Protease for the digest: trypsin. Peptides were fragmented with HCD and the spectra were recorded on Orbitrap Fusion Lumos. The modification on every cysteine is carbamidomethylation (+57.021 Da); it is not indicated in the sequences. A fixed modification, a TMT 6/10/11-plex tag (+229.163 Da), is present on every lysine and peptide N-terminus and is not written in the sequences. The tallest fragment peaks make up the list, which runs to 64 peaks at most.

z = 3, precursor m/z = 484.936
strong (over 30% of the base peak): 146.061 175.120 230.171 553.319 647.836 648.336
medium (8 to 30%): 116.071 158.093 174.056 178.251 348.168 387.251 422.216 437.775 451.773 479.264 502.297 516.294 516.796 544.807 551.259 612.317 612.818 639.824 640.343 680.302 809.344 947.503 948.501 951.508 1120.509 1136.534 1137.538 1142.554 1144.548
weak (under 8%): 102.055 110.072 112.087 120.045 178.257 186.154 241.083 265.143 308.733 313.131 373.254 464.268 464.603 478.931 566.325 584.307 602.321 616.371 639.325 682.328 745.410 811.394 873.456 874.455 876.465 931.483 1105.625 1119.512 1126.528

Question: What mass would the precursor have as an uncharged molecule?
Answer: 1451.786 Da [(m/z − 1.00728) × 3].

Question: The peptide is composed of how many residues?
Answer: 8 residues in total.

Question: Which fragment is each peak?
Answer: 175.120 is y1 +R, 422.216 is y3 +GW(kyn), 551.259 is y4 +E, 680.302 is y5 +E, 809.344 is y6 +E, 387.251 is b3++ +GKE, 451.773 is b4++ +E, 516.294 is b5++ +E, 544.807 is b6++ +G, 158.093 is y1-NH3, 348.168 is y2-NH3, 478.931 is parent-H2O+++, 479.264 is parent-NH3+++, 102.055 is imm E, 112.087 is imm R-NH3, 230.171 is tag ion, 516.796 is b5++ M+1

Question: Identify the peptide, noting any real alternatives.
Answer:
1. GKEEEGW(kyn)R (0.90)

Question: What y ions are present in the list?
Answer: y1, y3, y4, y5 and y6.

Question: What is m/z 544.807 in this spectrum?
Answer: That's b6++ at m/z 544.807, in other words the first 6 residues (GKEEEG), charge 2+.

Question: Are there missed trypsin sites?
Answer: 1 altogether: after K2.

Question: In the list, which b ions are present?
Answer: b3, b4, b5 and b6.